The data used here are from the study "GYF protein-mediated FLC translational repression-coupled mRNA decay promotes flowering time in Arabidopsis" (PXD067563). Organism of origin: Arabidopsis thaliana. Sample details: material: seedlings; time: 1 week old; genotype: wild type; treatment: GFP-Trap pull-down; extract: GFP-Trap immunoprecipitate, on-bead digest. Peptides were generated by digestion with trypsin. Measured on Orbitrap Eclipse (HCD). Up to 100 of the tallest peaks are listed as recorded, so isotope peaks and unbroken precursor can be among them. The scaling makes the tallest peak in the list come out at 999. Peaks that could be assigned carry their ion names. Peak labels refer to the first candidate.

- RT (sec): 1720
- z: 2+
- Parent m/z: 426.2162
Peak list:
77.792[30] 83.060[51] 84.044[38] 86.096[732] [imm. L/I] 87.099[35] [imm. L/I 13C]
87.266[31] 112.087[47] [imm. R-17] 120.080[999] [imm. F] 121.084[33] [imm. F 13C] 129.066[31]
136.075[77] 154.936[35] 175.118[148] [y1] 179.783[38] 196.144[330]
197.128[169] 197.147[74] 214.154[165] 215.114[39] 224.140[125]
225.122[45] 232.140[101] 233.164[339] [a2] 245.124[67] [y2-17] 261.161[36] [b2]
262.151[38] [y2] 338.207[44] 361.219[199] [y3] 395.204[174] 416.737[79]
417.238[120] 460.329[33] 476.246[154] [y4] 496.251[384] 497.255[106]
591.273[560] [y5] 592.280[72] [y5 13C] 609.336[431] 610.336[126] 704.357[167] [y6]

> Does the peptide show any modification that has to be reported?
None.

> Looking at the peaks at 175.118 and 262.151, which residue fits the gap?
The residue mass of serine (S) is 87.032, which matches the gap of 87.033.

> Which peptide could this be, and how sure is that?
FLDDVSR - 0.99

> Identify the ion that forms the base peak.
m/z 120.080 is identified as imm. F, representing the immonium ion of phenylalanine.

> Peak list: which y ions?
y1, y2, y3, y4, y5 and y6.

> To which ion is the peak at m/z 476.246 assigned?
m/z 476.246 corresponds to y4, i.e. the last 4 residues (DVSR), charge 1+.

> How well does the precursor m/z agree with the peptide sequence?
From the calculated m/z, 426.2165, an error of -0.7 ppm follows.